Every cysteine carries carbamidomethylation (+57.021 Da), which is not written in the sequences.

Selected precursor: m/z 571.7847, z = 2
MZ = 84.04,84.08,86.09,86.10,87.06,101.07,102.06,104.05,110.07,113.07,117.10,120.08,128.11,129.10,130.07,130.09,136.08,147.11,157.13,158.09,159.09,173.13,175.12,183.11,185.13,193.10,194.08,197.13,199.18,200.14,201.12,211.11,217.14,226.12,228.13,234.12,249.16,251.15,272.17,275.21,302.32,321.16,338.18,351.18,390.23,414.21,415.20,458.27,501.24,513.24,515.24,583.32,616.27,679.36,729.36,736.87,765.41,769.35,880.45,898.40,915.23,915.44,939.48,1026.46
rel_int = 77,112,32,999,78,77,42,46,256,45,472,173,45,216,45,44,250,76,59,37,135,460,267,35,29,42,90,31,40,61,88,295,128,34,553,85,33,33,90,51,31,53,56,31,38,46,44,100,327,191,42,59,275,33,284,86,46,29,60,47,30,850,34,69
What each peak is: 175.12 = y1, 338.18 = y2, 501.24 = y3, 616.27 = y4, 729.36 = y5, 915.44 = y6, 228.13 = b2, 414.21 = b3, 158.09 = y1-NH3, 321.16 = y2-NH3, 898.40 = y6-NH3, 513.24 = y7-H2O²⁺, 211.11 = b2-NH3, 200.14 = a2, 415.20 = internal WID, 84.04 = immonium Q-NH3, 86.10 = immonium L/I, 101.07 = immonium Q, 136.08 = immonium Y, 159.09 = immonium W
Top hit: VQWIDYYR - very high
Modified residues: none
Molecular formula: C55H75N13O14
Calculated mass: 1141.5556 Da
Share of listed intensity explained: 57%
Cleavages seen: 6 of 7
Observed mass: 1141.555 Da
Residues the ladder does not order: V1-Q2

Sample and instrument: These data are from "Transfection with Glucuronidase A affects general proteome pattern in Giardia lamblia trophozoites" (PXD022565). Sample origin: Giardia duodenalis assemblage B. Recorded for this sample: strain: WBC6; material: trophozoites; genotype: wild type (untransfected); medium: modified TYI-S-33. Proteins were cut into peptides with trypsin. MS instrument: Q Exactive HF | fragmentation: HCD.